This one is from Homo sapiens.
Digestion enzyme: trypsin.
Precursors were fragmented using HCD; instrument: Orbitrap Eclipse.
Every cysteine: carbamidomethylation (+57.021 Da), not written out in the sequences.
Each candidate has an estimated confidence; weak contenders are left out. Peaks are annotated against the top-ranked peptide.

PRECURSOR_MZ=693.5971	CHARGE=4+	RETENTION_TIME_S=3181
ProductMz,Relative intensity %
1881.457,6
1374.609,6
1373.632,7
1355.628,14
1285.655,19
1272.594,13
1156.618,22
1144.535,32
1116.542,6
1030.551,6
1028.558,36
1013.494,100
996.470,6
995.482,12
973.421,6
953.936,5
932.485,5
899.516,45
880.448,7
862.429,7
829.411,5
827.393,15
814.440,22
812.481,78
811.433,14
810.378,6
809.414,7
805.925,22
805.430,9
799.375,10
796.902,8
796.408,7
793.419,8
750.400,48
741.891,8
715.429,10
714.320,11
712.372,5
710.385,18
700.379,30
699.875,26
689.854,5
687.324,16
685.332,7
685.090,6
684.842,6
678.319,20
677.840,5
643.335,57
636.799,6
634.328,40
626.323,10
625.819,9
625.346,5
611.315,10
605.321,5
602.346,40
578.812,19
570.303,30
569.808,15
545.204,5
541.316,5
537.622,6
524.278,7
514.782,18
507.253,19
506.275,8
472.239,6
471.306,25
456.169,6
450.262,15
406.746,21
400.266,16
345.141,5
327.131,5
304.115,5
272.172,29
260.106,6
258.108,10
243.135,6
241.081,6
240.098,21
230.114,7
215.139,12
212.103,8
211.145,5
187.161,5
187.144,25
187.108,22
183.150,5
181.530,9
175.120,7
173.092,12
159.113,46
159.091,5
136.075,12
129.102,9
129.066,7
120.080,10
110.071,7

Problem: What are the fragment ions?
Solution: y1 +R (175.120), y2 +P (272.172), y3 +K (400.266), y4 +A (471.306), y5 +M (602.346), y6 +I (715.429), y7 +P (812.481), y7++ (406.746), y8 +S (899.516), y8++ (450.262), y9 +E (1028.558), y9++ (514.782), y10 +Q (1156.618), y10++ (578.812), y11 +E (1285.655), y11++ (643.335), y12++ +I (699.875), y13++ +T (750.400), y23+++ (862.429), b2 +SV (187.108), b6 (611.315), b7 +V (710.385), b8 +T (811.433), b10 +SD (1013.494), b10++ (507.253), b11 +M (1144.535), b12 +Q (1272.594), b12++ (636.799), b13 +T (1373.632), b13++ (687.324), y10-H2O++ (569.808), y10-NH3++ (570.303), y11-H2O++ (634.328), y13-NH3++ (741.891), y14-H2O++ (805.430), b5-H2O (506.275), b8-H2O (793.419), b9-H2O (880.448), b10-H2O (995.482), b13-H2O (1355.628), b13-H2O++ (678.319), b15-H2O++ (799.375), a2 (159.113), a11 (1116.542), int PI-CO (183.150), int TI-CO (187.144), int PI (211.145), int QT-H2O (212.103), int TI (215.139), int QT (230.114), int EQ-H2O (240.098), int IE (243.135), int EQ (258.108), int MQ (260.106), int TSD (304.115), int QES-H2O (327.131), int QES (345.141), int QTIE (472.239), int PIMAK (541.316), immonium H (110.071), y12++ isotope (700.379)

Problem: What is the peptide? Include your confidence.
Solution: SVISHSVTSDMQTIEQESPIMAKPR - very high

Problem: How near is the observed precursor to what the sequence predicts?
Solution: The calculated m/z is 693.5980, so the error is -1.3 ppm.

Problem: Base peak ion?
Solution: At m/z 1013.494 the ion is b10, which denotes the first 10 residues (SVISHSVTSD), charge 1+.

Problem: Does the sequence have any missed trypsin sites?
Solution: Zero.